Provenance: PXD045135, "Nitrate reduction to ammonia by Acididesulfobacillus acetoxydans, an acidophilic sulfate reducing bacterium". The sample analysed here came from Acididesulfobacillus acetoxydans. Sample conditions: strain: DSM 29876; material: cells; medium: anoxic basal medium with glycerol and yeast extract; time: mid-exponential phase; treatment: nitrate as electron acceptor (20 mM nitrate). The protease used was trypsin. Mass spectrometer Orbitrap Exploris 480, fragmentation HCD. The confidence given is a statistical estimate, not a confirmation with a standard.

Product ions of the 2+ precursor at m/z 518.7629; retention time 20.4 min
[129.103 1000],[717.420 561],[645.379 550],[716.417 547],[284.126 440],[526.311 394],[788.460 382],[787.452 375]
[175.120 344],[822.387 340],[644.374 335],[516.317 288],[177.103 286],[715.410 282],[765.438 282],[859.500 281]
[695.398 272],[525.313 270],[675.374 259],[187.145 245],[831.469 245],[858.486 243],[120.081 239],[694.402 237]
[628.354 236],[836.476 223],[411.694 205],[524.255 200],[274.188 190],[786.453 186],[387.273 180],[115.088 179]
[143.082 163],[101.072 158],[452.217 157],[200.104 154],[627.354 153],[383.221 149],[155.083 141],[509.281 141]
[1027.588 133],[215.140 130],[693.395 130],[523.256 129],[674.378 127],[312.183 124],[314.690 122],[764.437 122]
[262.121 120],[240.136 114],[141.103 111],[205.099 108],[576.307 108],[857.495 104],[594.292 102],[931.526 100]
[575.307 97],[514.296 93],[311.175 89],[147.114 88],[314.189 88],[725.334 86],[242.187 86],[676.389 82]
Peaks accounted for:
147.114,y_1 +K
725.334,y_5
822.387,y_6 +P
411.694,y_6++
215.140,b_2 +IT
129.103,y_1-H2O
523.256,b_5-H2O
187.145,a_2
Candidate peptides:
1) ITPDNWYK	fairly confident
PTMs: none; Elemental formula: C49H69N11O14; Precursor error: +8.4 ppm; Matched intensity: 16%; Backbone bonds with an ion: 3 of 7; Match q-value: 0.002; From protein: Molybdate/tungstate-binding protein WtpA (DEACI_1418, A0A8S0X4U6); Organism: Acididesulfobacillus acetoxydans; Stretches of unproven order: I1-T2, D4-Y7
Another precursor seems to contribute: KIPGEPAAAAQELVR, charge 3, m/z 517.30; its peaks: y_1 175.120, b_2 242.187, y_2 274.188, y_3 387.273, y_4 516.317, b_7 693.395, b_8 764.437, y_7 786.453, y_8 857.495